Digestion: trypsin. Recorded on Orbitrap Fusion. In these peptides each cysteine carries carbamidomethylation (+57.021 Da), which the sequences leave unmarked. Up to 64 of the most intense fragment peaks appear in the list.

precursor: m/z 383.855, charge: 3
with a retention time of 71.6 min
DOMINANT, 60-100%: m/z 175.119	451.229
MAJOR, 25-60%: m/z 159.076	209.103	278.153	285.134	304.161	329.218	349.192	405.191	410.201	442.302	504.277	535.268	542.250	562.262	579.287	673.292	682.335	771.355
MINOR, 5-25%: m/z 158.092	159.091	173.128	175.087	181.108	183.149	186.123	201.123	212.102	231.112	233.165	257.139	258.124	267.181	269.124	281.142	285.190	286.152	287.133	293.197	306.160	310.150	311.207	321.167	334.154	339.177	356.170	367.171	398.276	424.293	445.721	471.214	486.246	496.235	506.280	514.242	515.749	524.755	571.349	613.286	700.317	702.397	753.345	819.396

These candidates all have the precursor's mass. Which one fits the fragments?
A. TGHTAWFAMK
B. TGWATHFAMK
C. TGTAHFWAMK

TGTAHFWAMK, listed as C. How many b and y ions does each candidate match? 6 for A, 5 for B and 9 for C.

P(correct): 0.99
Identified fragments:
| m/z | ion |
|---|---|
| 278.153 | y2 |
| 349.192 | y3 |
| 535.268 | y4 |
| 682.335 | y5 |
| 819.396 | y6 |
| 410.201 | y6++ |
| 445.721 | y7++ |
| 524.755 | y9++ |
| 159.076 | b2 |
| 515.749 | y9-H2O++ |
| 310.150 | int(TAH) |
| 356.170 | int(AHF) |
| 367.171 | int(GTAH) |
| 405.191 | int(FWA) |
| 471.214 | int(HFW) |
| 542.250 | int(AHFW) |
| 159.091 | W immonium |
Likely also present: KTVLEQFER, 3+, precursor 383.88. Ions: y1 175.119, y2 304.161, b3 329.218, b4 442.302, y3 451.229, y4 579.287